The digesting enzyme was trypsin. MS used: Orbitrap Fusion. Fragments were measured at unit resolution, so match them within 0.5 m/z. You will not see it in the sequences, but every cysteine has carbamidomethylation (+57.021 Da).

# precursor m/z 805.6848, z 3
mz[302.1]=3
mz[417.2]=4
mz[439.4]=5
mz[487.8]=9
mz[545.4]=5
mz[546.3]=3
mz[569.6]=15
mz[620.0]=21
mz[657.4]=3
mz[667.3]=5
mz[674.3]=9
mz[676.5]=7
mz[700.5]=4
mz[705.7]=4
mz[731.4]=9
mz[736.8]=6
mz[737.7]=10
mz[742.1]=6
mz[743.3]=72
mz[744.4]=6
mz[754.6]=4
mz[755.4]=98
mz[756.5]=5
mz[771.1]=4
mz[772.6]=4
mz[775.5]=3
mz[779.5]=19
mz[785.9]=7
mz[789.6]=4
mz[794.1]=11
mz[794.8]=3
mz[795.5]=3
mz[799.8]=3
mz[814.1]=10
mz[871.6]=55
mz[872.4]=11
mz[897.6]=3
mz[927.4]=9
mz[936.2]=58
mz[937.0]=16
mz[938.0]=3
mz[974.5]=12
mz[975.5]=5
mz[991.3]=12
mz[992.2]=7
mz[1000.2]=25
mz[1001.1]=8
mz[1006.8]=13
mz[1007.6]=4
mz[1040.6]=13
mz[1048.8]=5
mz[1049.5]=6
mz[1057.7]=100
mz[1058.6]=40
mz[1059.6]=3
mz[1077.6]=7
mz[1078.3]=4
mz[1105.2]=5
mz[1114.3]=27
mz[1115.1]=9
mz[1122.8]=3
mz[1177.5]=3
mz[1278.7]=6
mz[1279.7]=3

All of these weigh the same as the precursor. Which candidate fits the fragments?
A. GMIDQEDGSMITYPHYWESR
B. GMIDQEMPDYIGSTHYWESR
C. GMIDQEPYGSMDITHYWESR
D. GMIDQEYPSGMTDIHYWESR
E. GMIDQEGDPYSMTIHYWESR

Answer A: GMIDQEDGSMITYPHYWESR.

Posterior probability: 0.99
Fragment matches: 302.1: b3, 417.2: b4, 439.4: y6(2+), 487.8: y7(2+), 545.4: b5, 569.6: y8(2+), 620.0: y9(2+), 674.3: b6, 676.5: y10(2+), 742.1: y11(2+), 743.3: y18(3+), 814.1: y13(2+), 871.6: y14(2+), 927.4: y15-NH3(2+) or y15-H2O(2+), 936.2: y15(2+), 974.5: y7, 975.5: y7 13C, 991.3: y16-H2O(2+) or y16-NH3(2+), 1000.2: y16(2+), 1057.7: y17(2+), 1077.6: b18(2+), 1114.3: y18(2+), 1177.5: b11